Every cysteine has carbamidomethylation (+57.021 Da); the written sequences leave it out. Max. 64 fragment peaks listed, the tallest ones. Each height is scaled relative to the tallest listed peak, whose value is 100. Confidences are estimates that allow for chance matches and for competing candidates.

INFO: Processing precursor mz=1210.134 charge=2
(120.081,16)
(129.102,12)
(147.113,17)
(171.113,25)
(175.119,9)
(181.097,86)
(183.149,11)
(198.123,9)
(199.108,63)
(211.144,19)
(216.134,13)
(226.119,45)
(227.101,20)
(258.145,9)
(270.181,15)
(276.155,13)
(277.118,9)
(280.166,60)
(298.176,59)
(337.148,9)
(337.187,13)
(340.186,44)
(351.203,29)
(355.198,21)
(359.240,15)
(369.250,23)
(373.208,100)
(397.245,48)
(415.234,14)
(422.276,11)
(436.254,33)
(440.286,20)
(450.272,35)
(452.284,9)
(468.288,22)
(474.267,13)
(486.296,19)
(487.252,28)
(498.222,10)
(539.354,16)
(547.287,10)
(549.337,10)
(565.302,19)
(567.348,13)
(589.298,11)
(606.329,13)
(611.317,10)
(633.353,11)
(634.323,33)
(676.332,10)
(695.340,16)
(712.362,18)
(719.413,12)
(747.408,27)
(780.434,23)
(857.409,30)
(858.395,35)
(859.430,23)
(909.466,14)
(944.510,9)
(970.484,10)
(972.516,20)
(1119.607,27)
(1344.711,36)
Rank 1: GLPTVVMTFEPQPLEFFLPEK (confidence 99%)
PTMs: none | Chemical formula: C116H175N23O31S | Monoisotopic mass: 2418.2545 Da | Explained intensity: 57% | Source protein: Riboflavin biosynthesis protein (ribF, B4F2T4) | Location: 46-66 | Taxon: Proteus mirabilis
What each peak is:
(120.081,16) [immonium F]
(129.102,12) [y1-H2O]
(147.113,17) [y1]
(171.113,25) [b2]
(175.119,9) [?]
(181.097,86) [?]
(183.149,11) [?]
(198.123,9) [?]
(199.108,63) [?]
(211.144,19) [?]
(216.134,13) [?]
(226.119,45) [?]
(227.101,20) [?]
(258.145,9) [y2-H2O]
(270.181,15) [?]
(276.155,13) [y2]
(277.118,9) [?]
(280.166,60) [internal PTV-H2O]
(298.176,59) [internal PTV]
(337.148,9) [?]
(337.187,13) [?]
(340.186,44) [internal PLE]
(351.203,29) [b4-H2O]
(355.198,21) [y3-H2O]
(359.240,15) [?]
(369.250,23) [?]
(373.208,100) [y3]
(397.245,48) [internal PTVV]
(415.234,14) [?]
(422.276,11) [?]
(436.254,33) [internal PQPL]
(440.286,20) [a5]
(450.272,35) [b5-H2O]
(452.284,9) [?]
(468.288,22) [b5]
(474.267,13) [?]
(486.296,19) [y4]
(487.252,28) [internal PLEF]
(498.222,10) [?]
(539.354,16) [a6]
(547.287,10) [?]
(549.337,10) [b6-H2O]
(565.302,19) [?]
(567.348,13) [b6]
(589.298,11) [?]
(606.329,13) [?]
(611.317,10) [?]
(633.353,11) [y5]
(634.323,33) [internal PLEFF]
(676.332,10) [?]
(695.340,16) [?]
(712.362,18) [internal PQPLEF]
(719.413,12) [?]
(747.408,27) [internal PLEFFL]
(780.434,23) [y6]
(857.409,30) [?]
(858.395,35) [?]
(859.430,23) [?]
(909.466,14) [y7]
(944.510,9) [?]
(970.484,10) [?]
(972.516,20) [?]
(1119.607,27) [y9]
(1344.711,36) [y11]

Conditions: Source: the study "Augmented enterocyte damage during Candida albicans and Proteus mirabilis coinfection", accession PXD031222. The study's record names Candida albicans and Proteus mirabilis HI4320. Sample details: strain: HI4320; medium: KBM cell culture medium; treatment: none (unconditioned medium); time: 5 h. Enzymatic digestion was performed using trypsin. MS/MS acquired on Q Exactive HF.